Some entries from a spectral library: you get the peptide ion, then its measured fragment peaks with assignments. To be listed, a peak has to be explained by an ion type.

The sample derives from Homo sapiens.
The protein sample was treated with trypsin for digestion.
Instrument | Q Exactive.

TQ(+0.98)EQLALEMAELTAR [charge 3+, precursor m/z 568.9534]
175.1190	5	y1
201.0870	8	internal AE
215.1392	3	internal LT
231.0967	3	b2
243.1339	4	internal LE
246.1558	3	y2
330.1784	4	y3-NH3
347.2040	14	y3
460.2874	36	y4
488.1989	11	b4
583.2709	3	b5-H2O
589.3305	63	y5
601.2797	17	b5
654.3113	15	b6-H2O
660.3669	100	y6
672.3170	26	b6
767.3881	7	b7-H2O
785.4023	9	b7
791.4076	92	y7
902.4406	23	y8-H2O
914.4497	19	b8
920.4515	56	y8
1033.5330	24	y9
P(correct): 95%

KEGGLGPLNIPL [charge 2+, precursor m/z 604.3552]
229.1547	51	y2
244.0924	1	internal EGG
320.1775	2	b7^2+
325.1881	4	internal PLN
382.2086	3	internal GPLN
438.2700	1	y4-H2O
457.2778	1	a5
485.2720	6	b5
524.2828	1	b6-H2O
542.2941	17	b6
621.3293	7	b7-H2O
639.3423	3	b7
724.4352	6	a8
734.4185	8	b8-H2O
752.4293	20	b8
838.4824	2	a9
849.4467	34	b9-NH3
866.4722	100	b9
951.5626	41	a10
961.5441	6	b10-H2O
962.5316	24	b10-NH3
979.5587	76	b10
P(correct): 99%